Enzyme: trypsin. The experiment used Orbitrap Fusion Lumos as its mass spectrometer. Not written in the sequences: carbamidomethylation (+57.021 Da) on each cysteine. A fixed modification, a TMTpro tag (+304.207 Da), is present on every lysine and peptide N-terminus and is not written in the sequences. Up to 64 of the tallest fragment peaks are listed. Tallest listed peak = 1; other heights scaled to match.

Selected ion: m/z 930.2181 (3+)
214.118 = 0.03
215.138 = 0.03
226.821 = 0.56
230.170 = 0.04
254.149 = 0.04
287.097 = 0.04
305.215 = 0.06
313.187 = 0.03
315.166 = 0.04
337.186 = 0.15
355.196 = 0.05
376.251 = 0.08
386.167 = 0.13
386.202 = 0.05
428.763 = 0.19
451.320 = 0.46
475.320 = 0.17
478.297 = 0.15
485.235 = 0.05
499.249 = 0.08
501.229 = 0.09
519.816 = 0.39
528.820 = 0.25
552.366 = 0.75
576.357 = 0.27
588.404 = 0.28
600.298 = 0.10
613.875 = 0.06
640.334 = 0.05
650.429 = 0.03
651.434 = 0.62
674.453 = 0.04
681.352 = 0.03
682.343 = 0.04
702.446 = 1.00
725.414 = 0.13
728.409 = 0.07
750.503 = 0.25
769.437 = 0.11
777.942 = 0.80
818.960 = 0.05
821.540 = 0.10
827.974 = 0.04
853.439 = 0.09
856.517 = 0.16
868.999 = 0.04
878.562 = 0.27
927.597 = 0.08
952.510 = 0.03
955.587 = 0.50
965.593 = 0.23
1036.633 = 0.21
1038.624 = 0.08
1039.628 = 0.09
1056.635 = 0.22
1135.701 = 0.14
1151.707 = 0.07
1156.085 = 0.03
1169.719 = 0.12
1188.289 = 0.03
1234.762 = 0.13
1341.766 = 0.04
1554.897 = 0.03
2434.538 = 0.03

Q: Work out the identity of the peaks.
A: y1 = 451.320; y2 = 552.366; y3 = 651.434; y4 = 750.503; y5 = 821.540; y6 = 878.562; y7 = 965.593; y8 = 1036.633; y9 = 1135.701; y10 = 1234.762; b1 = 376.251; b2 = 475.320; b3 = 588.404; b4 = 702.446; b6 = 856.517; b7 = 955.587; b8 = 1056.635; b9 = 1169.719; b11 = 1341.766; b8-H2O = 1038.624; b9-H2O = 1151.707; a4 = 674.453; a7 = 927.597; int NV = 214.118; int TI = 215.138; int PGV = 254.149; int GDN = 287.097; int NVV = 313.187; int VASG = 315.166; int PGVT = 355.196; int GDNV = 386.167; tag ion = 305.215; b8-H2O isotope = 1039.628

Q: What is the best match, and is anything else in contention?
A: AVINPGVTIGDNVVVASGAVVTK (0.99)

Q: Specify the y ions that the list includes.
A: y1, y2, y3, y4, y5, y6, y7, y8, y9 and y10.

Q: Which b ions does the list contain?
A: b1, b2, b3, b4, b6, b7, b8, b9 and b11.

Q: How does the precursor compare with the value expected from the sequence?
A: From the calculated m/z, 930.2191, an error of -1.1 ppm follows.

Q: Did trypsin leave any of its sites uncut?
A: Missed cleavages: none.